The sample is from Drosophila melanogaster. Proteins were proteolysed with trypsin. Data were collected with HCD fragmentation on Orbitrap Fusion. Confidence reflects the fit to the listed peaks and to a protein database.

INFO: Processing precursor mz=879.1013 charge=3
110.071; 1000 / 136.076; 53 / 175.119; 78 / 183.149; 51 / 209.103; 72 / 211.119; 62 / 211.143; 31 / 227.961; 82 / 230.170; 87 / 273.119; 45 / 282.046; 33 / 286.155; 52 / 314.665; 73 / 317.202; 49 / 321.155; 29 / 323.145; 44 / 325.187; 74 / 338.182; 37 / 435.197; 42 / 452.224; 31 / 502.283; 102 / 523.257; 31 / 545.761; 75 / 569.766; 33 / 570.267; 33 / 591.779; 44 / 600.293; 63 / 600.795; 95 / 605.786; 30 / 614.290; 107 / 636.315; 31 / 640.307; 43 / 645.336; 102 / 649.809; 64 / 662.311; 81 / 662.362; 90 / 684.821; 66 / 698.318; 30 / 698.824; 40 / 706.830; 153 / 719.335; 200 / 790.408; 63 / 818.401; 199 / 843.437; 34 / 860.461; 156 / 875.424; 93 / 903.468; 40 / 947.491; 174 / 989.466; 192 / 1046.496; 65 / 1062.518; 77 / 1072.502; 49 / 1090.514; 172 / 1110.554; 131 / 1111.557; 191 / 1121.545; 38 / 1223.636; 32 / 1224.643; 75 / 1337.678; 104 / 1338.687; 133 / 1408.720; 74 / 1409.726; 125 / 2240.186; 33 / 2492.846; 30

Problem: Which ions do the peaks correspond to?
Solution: 110.07 = H immonium; 719.34 = b(5); 818.40 = b(6); 989.47 = b(8); 947.49 = y(8); 1090.51 = b(9); 860.46 = y(7); 706.83 = b(12) 2+; 1338.69 = y(11) M+1; 1110.55 = y(9); 1409.73 = y(12) M+1; 614.29 = b(10) 2+; 1337.68 = y(11); 502.28 = b(3); 645.34 = y(5)-NH3; 875.42 = b(7); 662.36 = y(5); 230.17 = cleaved tag; 662.31 = b(4); 175.12 = y(1); 1062.52 = a(9); 325.19 = int(PIN); 1408.72 = y(12); 209.10 = int(HA); 649.81 = b(11) 2+; 790.41 = a(6); 136.08 = Y immonium; 183.15 = int(PI-CO); 317.20 = b(1); 1072.50 = b(9)-H2O; 273.12 = int(GNT); 323.15 = int(HAN); 435.20 = y(3)-NH3; 698.82 = b(12)-NH3 2+ M+1; 338.18 = y(2); 843.44 = y(7)-NH3; 1223.64 = y(10); 452.22 = y(3); 211.14 = int(PI); 698.32 = b(12)-NH3 2+; 321.16 = y(2)-NH3

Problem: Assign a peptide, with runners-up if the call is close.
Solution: [+229.1629]-SGQC[+57.0215]GVGNTHANIYSPTPINYR
Estimated confidence: 99%
Alternatives: nothing close

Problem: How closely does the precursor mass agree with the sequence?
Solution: Since the calculated m/z is 879.1010, the error works out to +0.3 ppm.

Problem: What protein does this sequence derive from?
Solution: CG9135 protein (Dmel\CG9135, Q9VMI5), residues 198 to 219.

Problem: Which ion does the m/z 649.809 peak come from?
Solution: m/z 649.809 corresponds to b(11) 2+, i.e. the first 11 residues (SGQCGVGNTHA), charge 2+.